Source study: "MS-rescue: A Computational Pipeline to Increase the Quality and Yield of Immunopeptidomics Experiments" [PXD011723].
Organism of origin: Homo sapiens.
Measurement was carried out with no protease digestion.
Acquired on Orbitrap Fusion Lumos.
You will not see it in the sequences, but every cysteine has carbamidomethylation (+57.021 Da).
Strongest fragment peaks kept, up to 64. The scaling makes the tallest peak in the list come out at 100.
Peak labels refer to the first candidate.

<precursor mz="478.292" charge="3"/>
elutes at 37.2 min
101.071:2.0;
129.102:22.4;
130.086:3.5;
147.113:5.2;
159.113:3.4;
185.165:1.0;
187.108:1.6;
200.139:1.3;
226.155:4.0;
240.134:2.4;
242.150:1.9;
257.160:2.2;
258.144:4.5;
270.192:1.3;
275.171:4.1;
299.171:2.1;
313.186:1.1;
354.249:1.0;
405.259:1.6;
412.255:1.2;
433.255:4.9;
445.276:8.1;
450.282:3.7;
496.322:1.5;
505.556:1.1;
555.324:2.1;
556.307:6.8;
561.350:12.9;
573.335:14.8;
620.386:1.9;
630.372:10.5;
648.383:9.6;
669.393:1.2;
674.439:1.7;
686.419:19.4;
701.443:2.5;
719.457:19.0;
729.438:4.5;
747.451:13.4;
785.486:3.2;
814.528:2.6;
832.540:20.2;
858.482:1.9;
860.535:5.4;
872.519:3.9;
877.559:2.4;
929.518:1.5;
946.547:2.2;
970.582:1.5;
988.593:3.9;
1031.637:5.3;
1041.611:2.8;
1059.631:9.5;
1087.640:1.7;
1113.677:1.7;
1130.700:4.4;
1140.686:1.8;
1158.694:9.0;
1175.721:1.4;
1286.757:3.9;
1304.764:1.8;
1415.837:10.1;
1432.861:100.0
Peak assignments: 147.113 -> y1 +K | 275.171 -> y2 +Q | 445.276 -> y4 +AV | 573.335 -> y5 +Q | 686.419 -> y6 +I | 785.486 -> y7 +V | 872.519 -> y8 +S | 270.192 -> b2 +RI | 433.255 -> b3 +Y | 561.350 -> b4 +K | 648.383 -> b5 +S | 747.451 -> b6 +V | 860.535 -> b7 +I | 988.593 -> b8 +Q | 1059.631 -> b9 +A | 1158.694 -> b10 +V | 1286.757 -> b11 +Q | 129.102 -> y1-H2O | 130.086 -> y1-NH3 | 257.160 -> y2-H2O | 258.144 -> y2-NH3 | 556.307 -> y5-NH3 | 669.393 -> y6-NH3 | 630.372 -> b5-H2O | 729.438 -> b6-H2O | 970.582 -> b8-H2O | 1041.611 -> b9-H2O | 1140.686 -> b10-H2O | 405.259 -> a3 | 620.386 -> a5 | 719.457 -> a6 | 832.540 -> a7 | 1031.637 -> a9 | 1130.700 -> a10 | 1432.861 -> precursor | 159.113 -> internal SV-CO | 187.108 -> internal SV | 242.150 -> internal IQ | 299.171 -> internal QAV | 313.186 -> internal IQA | 412.255 -> internal VIQA | 101.071 -> Q immonium
Plausible peptides:
1) RIYKSVIQAVQK 85%
2) RIYKSVLQAVQK 10%
Mass alone cannot separate the I and L versions.
Modified residues: none
Matched intensity: 88%
Bond coverage: 10 of 11
Stretches of unproven order: R1-I2